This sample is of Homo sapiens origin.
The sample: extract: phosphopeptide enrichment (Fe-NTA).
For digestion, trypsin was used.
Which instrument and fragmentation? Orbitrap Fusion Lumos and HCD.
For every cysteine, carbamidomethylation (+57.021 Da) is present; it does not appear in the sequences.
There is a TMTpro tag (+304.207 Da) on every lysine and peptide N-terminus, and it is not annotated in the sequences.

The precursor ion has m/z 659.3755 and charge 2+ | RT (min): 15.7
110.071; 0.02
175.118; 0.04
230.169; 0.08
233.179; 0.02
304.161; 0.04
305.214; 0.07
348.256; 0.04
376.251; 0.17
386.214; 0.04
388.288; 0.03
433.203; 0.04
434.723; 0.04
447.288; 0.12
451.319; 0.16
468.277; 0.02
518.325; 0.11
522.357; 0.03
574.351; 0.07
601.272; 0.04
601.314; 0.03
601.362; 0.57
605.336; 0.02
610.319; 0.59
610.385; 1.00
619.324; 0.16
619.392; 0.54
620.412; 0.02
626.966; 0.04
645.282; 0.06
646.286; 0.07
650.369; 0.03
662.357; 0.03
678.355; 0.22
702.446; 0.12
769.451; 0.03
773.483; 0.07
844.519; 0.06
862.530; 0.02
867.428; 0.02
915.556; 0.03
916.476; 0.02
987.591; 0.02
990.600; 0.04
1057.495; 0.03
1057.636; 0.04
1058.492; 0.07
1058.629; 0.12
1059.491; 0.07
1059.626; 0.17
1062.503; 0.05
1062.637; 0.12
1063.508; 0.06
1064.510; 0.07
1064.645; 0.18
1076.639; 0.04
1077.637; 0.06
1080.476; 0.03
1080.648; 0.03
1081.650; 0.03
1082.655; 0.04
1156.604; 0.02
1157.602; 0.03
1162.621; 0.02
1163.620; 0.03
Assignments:
m/z 451.32: y1
m/z 522.36: y2
m/z 376.25: b1
m/z 447.29: b2
m/z 518.33: b3
m/z 867.43: b6
m/z 702.45: y4-H3PO4
m/z 773.48: y5-H3PO4
m/z 844.52: y6-H3PO4
m/z 601.36: b4-H3PO4
m/z 769.45: b6-H3PO4
m/z 348.26: a1
m/z 610.39: precursor-H3PO4++
m/z 650.37: precursor-H2O++
m/z 305.21: whole tag
Match: AAAT[+79.9663]PAK (0.99)
PTMs: phosphorylation on T4; Formula: C43[13C]14H99N10[15N]4O18P; Calculated monoisotopic mass: 1316.7350 Da; Error: +1.1 ppm; Cleavages seen: 5 of 6; Order taken from the database: T4-P5